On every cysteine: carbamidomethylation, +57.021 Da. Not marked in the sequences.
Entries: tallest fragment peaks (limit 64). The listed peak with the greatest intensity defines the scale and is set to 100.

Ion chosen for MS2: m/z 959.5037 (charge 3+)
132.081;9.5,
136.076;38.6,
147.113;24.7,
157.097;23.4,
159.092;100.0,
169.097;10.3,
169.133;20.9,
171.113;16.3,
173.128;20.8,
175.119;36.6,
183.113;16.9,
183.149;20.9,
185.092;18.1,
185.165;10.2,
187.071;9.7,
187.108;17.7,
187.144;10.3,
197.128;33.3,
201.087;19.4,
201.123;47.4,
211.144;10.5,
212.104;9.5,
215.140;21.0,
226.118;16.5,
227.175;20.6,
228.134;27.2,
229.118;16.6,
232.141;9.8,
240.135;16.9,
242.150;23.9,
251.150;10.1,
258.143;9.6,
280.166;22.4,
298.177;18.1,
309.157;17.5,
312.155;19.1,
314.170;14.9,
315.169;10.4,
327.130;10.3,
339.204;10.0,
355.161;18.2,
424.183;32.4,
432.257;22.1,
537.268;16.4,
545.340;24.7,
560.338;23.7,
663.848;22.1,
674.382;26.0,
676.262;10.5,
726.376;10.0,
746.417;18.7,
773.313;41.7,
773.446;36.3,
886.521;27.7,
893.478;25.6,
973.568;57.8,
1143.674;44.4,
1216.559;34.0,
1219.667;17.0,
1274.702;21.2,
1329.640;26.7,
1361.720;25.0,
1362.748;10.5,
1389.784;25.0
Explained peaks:
- y1 +R, 175.119
- y2 +G, 232.141
- y4 +SI, 432.257
- y5 +L, 545.340
- y6 +E, 674.382
- y7 +V, 773.446
- y9 +SL, 973.568
- y11 +GL, 1143.674
- y12 +M, 1274.702
- b2 +LQ, 242.150
- b11, 1216.559
- b12 +I, 1329.640
- internal-GLS-H2O, 240.135
- internal-GLS, 258.143
- internal-SVQ, 315.169
- Y immonium, 136.076
- W immonium, 159.092
Top candidate: LQGTHYSVQSDIWSMGLSLVELSIGR, very strong
PTMs: none
Elemental formula: C127H202N34O40S
Calculated mass: 2875.4538 Da
Share of listed intensity explained: 37%
Bond coverage: 12 of 25
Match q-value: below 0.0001
From protein: Dual specificity mitogen-activated protein kinase kinase 2 (MAP2K2, A0ABI8AQM9)
Location: 239-264

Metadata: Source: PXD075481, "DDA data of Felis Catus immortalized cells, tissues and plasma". organism=Felis catus. Experimental condition: material: brain tissue; health: healthy. Proteins were proteolysed with trypsin. Peptides were fragmented with HCD and the spectra were recorded on Q Exactive HF.